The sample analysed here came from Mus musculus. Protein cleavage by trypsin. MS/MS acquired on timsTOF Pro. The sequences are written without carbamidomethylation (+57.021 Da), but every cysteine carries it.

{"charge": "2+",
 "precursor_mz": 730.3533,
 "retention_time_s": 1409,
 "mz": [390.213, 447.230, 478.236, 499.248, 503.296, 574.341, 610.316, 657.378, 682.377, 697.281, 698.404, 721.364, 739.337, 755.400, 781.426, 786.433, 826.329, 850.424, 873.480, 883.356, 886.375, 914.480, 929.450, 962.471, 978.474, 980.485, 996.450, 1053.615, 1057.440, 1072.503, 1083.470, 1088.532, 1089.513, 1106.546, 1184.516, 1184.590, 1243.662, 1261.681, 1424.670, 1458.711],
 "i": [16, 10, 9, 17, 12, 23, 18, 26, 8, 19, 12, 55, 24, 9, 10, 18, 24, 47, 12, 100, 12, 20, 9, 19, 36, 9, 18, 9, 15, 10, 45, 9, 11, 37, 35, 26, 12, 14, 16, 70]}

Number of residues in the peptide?
Peptide length = 12 residues.

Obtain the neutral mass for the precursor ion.
The neutral mass is 1458.692 Da, from (m/z − 1.00728) × 2.

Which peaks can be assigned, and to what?
390.21 [y3], 503.30 [y4], 574.34 [y5], 721.36 [y6], 850.42 [y7], 978.47 [y8], 1106.55 [y9], 610.32 [y10(2+)], 739.34 [b6], 886.38 [b7], 657.38 [y6-CH4SO], 914.48 [y8-CH4SO], 1088.53 [y9-H2O], 1089.51 [y9-NH3]

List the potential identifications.
(pyro)-QELQQEM(ox)ALQSR
Est. probability: 99%

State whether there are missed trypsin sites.
No, none.

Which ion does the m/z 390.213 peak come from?
Ion y3 is the peak at m/z 390.213: the last 3 residues (QSR), charge 1+.